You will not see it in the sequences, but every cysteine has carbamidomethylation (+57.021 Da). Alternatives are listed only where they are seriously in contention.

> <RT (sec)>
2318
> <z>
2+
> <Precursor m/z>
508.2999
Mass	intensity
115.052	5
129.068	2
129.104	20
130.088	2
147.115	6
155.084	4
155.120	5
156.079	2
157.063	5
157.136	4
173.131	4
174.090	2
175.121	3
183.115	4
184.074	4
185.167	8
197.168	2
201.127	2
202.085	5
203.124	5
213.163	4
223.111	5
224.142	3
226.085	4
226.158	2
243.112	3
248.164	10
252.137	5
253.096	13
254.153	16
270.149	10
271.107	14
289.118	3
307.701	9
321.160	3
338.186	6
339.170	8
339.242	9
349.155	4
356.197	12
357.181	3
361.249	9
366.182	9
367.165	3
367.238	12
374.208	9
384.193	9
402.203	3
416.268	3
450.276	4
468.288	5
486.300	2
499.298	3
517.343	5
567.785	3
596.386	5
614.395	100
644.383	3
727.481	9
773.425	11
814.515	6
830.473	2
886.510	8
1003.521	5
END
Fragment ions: y6 at 614.395 | y1-18 at 129.104 | int. PGV at 254.153 | b4-18 at 271.107 | int. LPGV at 367.238 | y2 at 248.164 | y3 at 361.249 | y7 at 727.481 | a5 at 374.208 | y6(2+) at 307.701 | b5-18 at 384.193 | int. VI-28 at 185.167 | y8 at 814.515 | y1 at 147.115 | b3 at 202.085 | y5 at 517.343 | int. PGVIT at 468.288 | b2 at 115.052 | y6-18 at 596.386 | int. PG at 155.084 | b3-18 at 184.074 | int. VI at 213.163 | int. SL-28 at 173.131 | int. SL-18 at 183.115 | b4 at 289.118 | p-18(2+) at 499.298 | b5 at 402.203 | a3 at 174.090 | y1-17 at 130.088 | int. SL at 201.127
Best hit: GGSSLPGVITK
Chance of being right: 0.99
Elemental formula: C44H78N12O15 | Precursor mass error: +14.1 ppm | Cleavages seen: 8 of 10

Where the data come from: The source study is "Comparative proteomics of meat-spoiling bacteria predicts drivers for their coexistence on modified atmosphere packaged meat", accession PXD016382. Sample conditions: material: bacterial cells; medium: meat simulation medium; time: exponential growth phase. Digested with trypsin. Instrument used: Q Exactive HF-X. Fragmentation used: HCD.